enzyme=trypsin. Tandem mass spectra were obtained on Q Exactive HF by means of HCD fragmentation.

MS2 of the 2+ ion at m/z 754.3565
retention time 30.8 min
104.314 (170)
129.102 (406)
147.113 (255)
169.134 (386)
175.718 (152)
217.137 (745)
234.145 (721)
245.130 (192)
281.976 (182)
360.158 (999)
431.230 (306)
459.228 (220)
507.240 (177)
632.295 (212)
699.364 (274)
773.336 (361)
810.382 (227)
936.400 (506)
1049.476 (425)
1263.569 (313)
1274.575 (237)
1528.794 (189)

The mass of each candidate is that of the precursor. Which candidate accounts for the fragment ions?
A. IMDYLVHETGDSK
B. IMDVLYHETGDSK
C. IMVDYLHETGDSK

Candidate B: IMDVLYHETGDSK. Matches (b and y ions) = 9 for A, 12 for B and 10 for C.

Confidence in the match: high, 99%
Fragment assignments: 360.158 [b3], 217.137 [a2], 234.145 [y2], 936.400 [y8], 1049.476 [y9], 129.102 [y1-H2O], 773.336 [y7], 1263.569 [y11], 431.230 [a4], 147.113 [y1], 1274.575 [b11], 459.228 [b4], 632.295 [y11²⁺], 245.130 [b2], 507.240 [y5]